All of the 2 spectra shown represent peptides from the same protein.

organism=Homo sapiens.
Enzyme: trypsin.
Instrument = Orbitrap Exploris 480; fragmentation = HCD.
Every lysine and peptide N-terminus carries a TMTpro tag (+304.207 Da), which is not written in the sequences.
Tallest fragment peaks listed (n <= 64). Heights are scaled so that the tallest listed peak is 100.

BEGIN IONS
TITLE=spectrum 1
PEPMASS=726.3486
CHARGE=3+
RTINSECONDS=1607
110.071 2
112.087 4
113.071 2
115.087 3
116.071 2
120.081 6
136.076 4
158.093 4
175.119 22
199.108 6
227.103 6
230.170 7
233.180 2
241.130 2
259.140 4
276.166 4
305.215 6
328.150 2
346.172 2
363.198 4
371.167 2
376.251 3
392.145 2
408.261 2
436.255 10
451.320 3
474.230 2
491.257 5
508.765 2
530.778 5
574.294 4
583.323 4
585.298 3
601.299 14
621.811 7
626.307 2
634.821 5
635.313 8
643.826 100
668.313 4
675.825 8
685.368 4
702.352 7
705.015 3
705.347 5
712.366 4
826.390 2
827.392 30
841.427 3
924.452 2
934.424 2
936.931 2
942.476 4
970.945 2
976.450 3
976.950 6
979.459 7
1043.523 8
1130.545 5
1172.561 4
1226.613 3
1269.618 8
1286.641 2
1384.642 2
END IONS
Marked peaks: 175.119 -> y1, 276.166 -> y2, 363.198 -> y3, 491.257 -> y4, 675.825 -> y11^2, 436.255 -> b1, 583.323 -> b2, 712.366 -> b3, 827.392 -> b4, 924.452 -> b5, 158.093 -> y1-17, 259.140 -> y2-17, 346.172 -> y3-17, 474.230 -> y4-17, 574.294 -> y5-64, 702.352 -> y6-64, 1286.641 -> y11-64, 643.826 -> y11-64^2, 408.261 -> a1, 705.015 -> prec-64^3, 328.150 -> internal-PET, 392.145 -> internal-FED, 585.298 -> internal-PETTR, 112.087 -> Imm-R-17, 120.081 -> Imm-F, 305.215 -> cleaved tag, 705.347 -> prec-64^3+i
Assignment: MFEDPETTRQM(ox)QSTR
Certainty: 0.99

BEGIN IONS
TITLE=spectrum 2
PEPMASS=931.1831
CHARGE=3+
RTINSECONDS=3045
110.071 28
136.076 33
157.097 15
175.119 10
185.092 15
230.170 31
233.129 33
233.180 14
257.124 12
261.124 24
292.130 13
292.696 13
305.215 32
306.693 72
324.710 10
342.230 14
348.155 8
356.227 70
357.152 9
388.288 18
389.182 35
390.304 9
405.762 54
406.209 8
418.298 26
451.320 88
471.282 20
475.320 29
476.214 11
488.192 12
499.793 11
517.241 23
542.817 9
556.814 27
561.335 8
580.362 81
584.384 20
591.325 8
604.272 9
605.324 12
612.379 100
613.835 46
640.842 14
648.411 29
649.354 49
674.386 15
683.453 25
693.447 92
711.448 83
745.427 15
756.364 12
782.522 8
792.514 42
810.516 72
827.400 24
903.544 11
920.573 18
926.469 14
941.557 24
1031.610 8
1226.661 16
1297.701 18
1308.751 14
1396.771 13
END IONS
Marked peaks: 451.320 -> y1, 580.362 -> y2, 693.447 -> y3, 792.514 -> y4, 920.573 -> y5, 1308.751 -> y8, 418.298 -> b1, 475.320 -> b2, 612.379 -> b3, 306.693 -> b3^2, 711.448 -> b4, 356.227 -> b4^2, 810.516 -> b5, 405.762 -> b5^2, 941.557 -> b6, 471.282 -> b6^2, 499.793 -> b7^2, 556.814 -> b8^2, 1226.661 -> b9, 613.835 -> b9^2, 1297.701 -> b10, 649.354 -> b10^2, 1396.771 -> b11, 903.544 -> y5-17, 1031.610 -> y6-17, 605.324 -> b9-17^2, 640.842 -> b10-17^2, 390.304 -> a1, 584.384 -> a3, 683.453 -> a4, 782.522 -> a5, 157.097 -> internal-SP-28, 185.092 -> internal-SP, 233.129 -> internal-PY-28, 257.124 -> internal-QQ, 261.124 -> internal-PY, 292.130 -> internal-YQ, 348.155 -> internal-SPY, 357.152 -> internal-GNNA, 389.182 -> internal-PYQ, 476.214 -> internal-SPYQ, 517.241 -> internal-PYQQ, 110.071 -> Imm-H, 136.076 -> Imm-Y, 305.215 -> cleaved tag
Assignment: LGHVVMGNNAVSPYQQVIEK
Certainty: 0.99

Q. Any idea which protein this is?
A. Eukaryotic translation initiation factor 3 subunit E (EIF3E, P60228).

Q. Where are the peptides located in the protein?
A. MFEDPETTRQMQSTR (94-108), LGHVVMGNNAVSPYQQVIEK (388-407).

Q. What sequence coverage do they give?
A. 35 of the 445 residues, or 8%.